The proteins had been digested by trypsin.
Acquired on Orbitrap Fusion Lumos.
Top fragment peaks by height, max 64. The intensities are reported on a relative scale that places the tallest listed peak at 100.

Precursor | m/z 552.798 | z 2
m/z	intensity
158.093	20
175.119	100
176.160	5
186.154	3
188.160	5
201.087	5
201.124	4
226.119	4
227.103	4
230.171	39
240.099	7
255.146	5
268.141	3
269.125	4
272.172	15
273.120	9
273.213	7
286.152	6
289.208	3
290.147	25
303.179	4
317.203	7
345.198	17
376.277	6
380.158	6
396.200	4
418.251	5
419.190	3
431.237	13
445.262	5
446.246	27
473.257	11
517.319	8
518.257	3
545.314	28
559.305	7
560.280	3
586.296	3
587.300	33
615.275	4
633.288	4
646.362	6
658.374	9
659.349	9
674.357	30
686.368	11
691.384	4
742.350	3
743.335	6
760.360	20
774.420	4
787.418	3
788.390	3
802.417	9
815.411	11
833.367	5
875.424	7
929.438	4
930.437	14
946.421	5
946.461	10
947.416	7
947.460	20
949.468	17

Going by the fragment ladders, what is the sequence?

For the precursor at m/z 552.798 in charge state 2+, the neutral mass is 1103.581 Da.

Reading from the C-terminal end, the y series starts at water plus a proton (19.018):
y1 175.119: +156.101 = R
y2 303.179: +128.060 = Q
y3 431.237: +128.058 = Q
y4 560.280: +129.043 = E
y5 659.349: +99.069 = V
y6 788.390: +129.041 = E
Difference between MH+ and the last y ion: 316.20 = S with the terminal +229.16

Series: b; read from: N-terminus; start: a proton (1.007):
b1 317.203: +316.196 = S with the terminal +229.16
b2 446.246: +129.043 = E
b3 545.314: +99.068 = V
b4 674.357: +129.043 = E
b5 802.417: +128.060 = Q
The whole peptide (MH+ - H2O) lies 284.16 above the last b ion, matching a gap that may be Q + R (this step gives no order)

With a calculated mass of 1103.577 Da, [TMT6plex]-SEVEQQR is the matched peptide.

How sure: 99%
Interpreted peaks: y1-NH3 158.093 | y1 175.119 | cleaved tag 230.171 | y2-NH3 286.152 | a1 289.208 | y2 303.179 | b1 317.203 | a2 418.251 | y3 431.237 | b2 446.246 | a3 517.319 | b3 545.314 | y4 560.280 | a4 646.362 | y5 659.349 | b4 674.357 | a5 774.420 | y6 788.390 | b5 802.417
Probable co-eluting peptide: [TMT6plex]-DQNVEDR, charge 2, m/z 552.78; its peaks: y2 290.147 | y3 419.190 | b2 473.257 | y4 518.257 | b3 587.300 | b4 686.368 | y6 760.360 | b5 815.411 | b6 930.437